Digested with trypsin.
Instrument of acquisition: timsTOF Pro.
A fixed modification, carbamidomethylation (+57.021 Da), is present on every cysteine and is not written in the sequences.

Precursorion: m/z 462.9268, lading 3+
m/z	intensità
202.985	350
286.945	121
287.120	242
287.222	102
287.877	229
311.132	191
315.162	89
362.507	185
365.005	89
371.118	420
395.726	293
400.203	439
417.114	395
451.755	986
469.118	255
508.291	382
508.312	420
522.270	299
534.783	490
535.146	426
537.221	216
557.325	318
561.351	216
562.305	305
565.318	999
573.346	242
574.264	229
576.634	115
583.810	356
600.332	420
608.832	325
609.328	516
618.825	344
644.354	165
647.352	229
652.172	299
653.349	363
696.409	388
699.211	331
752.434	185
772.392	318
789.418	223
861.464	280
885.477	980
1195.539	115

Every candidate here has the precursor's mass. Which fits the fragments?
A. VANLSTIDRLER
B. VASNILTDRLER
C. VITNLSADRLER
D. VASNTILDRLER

The answer is B, VASNILTDRLER. b and y ion matches: 4 for A, 7 for B, 2 for C and 5 for D.

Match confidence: 0.99
Fragment ions:
451.755: y7++
508.291: y8++
565.318: y9++
573.346: y4
608.832: y10++
644.354: y11++
772.392: y6-NH3
789.418: y6
885.477: y7-NH3